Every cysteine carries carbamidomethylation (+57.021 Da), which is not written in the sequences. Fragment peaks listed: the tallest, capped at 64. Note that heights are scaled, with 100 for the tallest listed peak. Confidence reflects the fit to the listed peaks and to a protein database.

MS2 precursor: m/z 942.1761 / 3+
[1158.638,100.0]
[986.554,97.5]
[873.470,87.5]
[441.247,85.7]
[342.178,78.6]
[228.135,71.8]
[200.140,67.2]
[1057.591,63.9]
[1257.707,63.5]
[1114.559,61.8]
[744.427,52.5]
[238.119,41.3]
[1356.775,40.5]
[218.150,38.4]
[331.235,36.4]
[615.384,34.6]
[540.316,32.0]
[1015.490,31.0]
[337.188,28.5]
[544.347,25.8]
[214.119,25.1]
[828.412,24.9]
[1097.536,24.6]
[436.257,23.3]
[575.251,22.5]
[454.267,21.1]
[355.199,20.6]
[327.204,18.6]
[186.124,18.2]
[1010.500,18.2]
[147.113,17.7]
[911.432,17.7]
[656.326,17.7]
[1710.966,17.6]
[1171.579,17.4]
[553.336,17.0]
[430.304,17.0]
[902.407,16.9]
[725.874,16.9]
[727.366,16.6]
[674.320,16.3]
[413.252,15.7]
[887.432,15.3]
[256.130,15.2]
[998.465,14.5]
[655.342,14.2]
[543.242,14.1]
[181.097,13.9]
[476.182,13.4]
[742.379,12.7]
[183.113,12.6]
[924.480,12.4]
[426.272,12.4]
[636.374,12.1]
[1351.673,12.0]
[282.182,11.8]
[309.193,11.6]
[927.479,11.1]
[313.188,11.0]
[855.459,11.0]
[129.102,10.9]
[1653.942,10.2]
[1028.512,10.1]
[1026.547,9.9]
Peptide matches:
1. NINVVDSCLVGPTVVVTALEEANVIAK	very high, 99%
Modified residues: only the fixed ones
Measured neutral mass: 2823.506 Da
Order not fixed by the main ion series: N1-I2, P12-V14
Explained peaks: y1 (147.113) | y2 (218.150) | y3 (331.235) | y4 (430.304) | y5 (544.347) | y6 (615.384) | y7 (744.427) | y8 (873.470) | y9 (986.554) | y10 (1057.591) | y11 (1158.638) | y12 (1257.707) | y13 (1356.775) | y16 (1653.942) | y17 (1710.966) | b2 (228.135) | b3 (342.178) | b4 (441.247) | b5 (540.316) | b6 (655.342) | b7 (742.379) | b8 (902.407) | b9 (1015.490) | b10 (1114.559) | b11 (1171.579) | y1-H2O (129.102) | y8-H2O (855.459) | b9-NH3 (998.465) | b10-NH3 (1097.536) | b13-H2O (1351.673) | a2 (200.140) | a4 (413.252) | int. NV-CO (186.124) | int. NV (214.119) | int. GPT-H2O (238.119) | int. GPT (256.130) | int. NVV (313.188) | int. INV (327.204) | int. VGPT (355.199) | int. INVV (426.272) | int. DSCL (476.182)

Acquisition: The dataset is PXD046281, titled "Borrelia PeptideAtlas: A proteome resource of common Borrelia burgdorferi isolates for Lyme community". The biological material was derived from Borreliella burgdorferi.